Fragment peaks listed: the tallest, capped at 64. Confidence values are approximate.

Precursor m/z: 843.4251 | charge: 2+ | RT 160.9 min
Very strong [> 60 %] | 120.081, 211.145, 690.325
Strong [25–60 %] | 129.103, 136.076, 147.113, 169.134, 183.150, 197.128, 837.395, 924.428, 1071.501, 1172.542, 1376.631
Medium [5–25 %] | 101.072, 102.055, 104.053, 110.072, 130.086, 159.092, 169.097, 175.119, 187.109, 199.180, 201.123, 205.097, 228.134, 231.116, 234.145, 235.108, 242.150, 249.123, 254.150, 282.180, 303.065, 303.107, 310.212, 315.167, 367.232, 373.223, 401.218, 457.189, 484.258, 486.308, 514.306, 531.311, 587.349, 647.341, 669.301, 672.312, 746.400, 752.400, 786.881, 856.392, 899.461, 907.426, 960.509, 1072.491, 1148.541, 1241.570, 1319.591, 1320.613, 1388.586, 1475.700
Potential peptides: {"LPVGFTFSFPCQQSK": "99%"}
Mods: none
Calculated mass: 1684.8283 Da
Mass error: +4.3 ppm
Backbone bonds with an ion: 11 of 14
Measured neutral mass: 1684.836 Da
Stretches of unproven order: P10-Q13
Assignments: 147.113 -> y(1)+, 234.145 -> y(2)+, 690.325 -> y(6)+, 837.395 -> y(7)+, 924.428 -> y(8)+, 1071.501 -> y(9)+, 1172.542 -> y(10)+, 1376.631 -> y(12)+, 1475.700 -> y(13)+, 786.881 -> y(14)++, 211.145 -> b(2)+, 310.212 -> b(3)+, 367.232 -> b(4)+, 514.306 -> b(5)+, 129.103 -> y(1)-H2O+, 130.086 -> y(1)-NH3+, 672.312 -> y(6)-H2O+, 183.150 -> a(2)+, 486.308 -> a(5)+, 169.134 -> int(PV-CO), 197.128 -> int(PV), 205.097 -> int(GF), 235.108 -> int(FS), 249.123 -> int(FT), 254.150 -> int(PVG), 401.218 -> int(PVGF), 457.189 -> int(PCQQ), 101.072 -> immonium Q, 120.081 -> immonium F

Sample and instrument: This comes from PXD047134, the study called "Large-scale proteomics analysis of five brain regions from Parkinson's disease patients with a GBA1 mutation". Source species: Homo sapiens. Sample details: material: brain tissue; clinical group: idiopathic Parkinson's disease. Digestion of the proteins employed trypsin. Run on Q Exactive HF, fragmented with HCD.